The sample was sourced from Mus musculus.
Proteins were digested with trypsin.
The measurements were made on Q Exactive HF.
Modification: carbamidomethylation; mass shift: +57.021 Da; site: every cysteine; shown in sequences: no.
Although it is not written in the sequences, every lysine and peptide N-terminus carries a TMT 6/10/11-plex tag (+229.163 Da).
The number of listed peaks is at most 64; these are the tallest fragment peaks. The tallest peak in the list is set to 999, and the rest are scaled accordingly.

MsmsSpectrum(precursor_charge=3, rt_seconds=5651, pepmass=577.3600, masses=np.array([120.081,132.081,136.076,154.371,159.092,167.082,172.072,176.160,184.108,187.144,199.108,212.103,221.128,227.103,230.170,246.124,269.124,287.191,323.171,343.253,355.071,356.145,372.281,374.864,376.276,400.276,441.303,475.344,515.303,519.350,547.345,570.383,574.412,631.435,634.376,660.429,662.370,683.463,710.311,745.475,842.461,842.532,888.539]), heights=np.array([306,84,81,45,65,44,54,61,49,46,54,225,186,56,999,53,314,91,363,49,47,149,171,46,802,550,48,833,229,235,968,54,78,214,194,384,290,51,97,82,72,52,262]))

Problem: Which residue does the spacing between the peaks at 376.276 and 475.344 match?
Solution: They sit 99.068 apart, and that matches valine (V) (residue mass 99.068).

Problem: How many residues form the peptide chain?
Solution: Peptide length = 12 residues.

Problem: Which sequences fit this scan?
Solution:
#1 GLFIIDPNGVVK, confident, 99%

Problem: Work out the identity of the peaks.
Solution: y1 (376.276), y2 (475.344), y3 (574.412), y4 (631.435), y5 (745.475), y6 (842.532), b1 (287.191), b2 (400.276), b3 (547.345), b4 (660.429), b6 (888.539), a2 (372.281), a3 (519.350), internal-NG (172.072), internal-PN-CO (184.108), internal-PN (212.103), internal-PNG (269.124), F immonium (120.081), tag ion (230.170)